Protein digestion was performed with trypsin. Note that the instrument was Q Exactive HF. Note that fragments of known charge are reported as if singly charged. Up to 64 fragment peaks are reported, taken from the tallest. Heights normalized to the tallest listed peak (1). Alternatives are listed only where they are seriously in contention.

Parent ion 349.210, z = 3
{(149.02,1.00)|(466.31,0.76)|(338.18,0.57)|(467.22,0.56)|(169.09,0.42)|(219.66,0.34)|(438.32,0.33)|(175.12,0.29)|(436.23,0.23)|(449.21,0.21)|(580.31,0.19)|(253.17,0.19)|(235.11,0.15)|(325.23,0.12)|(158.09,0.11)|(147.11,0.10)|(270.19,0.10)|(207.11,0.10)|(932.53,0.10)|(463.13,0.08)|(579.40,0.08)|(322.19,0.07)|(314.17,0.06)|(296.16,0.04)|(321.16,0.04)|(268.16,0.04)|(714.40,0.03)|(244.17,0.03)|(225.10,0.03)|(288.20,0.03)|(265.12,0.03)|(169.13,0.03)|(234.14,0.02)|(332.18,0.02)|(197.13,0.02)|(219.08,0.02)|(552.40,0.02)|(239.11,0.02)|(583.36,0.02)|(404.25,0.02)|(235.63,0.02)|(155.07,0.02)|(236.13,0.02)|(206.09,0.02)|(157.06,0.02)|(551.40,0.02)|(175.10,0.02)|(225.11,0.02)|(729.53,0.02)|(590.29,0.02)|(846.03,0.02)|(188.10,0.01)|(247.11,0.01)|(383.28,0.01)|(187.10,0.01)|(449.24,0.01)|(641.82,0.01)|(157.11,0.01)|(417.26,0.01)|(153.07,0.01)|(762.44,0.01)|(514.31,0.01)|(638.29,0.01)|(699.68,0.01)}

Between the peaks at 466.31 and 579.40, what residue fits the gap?
Observed 113.09, residue mass 113.08, matched to leucine or isoleucine (L/I).

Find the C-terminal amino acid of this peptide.
Arginine, written R.

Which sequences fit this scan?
{"IRPVLEYR": 0.99}

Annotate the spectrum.
y1-H2O = 157.11, y1-NH3 = 158.09, PV-CO internal = 169.13, y1 = 175.12, PV internal = 197.13, y3-H2O²⁺ = 225.11, b2-NH3 = 253.17, b2 = 270.19, y2-NH3 = 321.16, y2 = 338.18, a4 = 438.32, y3-H2O = 449.21, b4 = 466.31, y3 = 467.22, a5 = 551.40, b5 = 579.40, y4 = 580.31, y7 = 932.53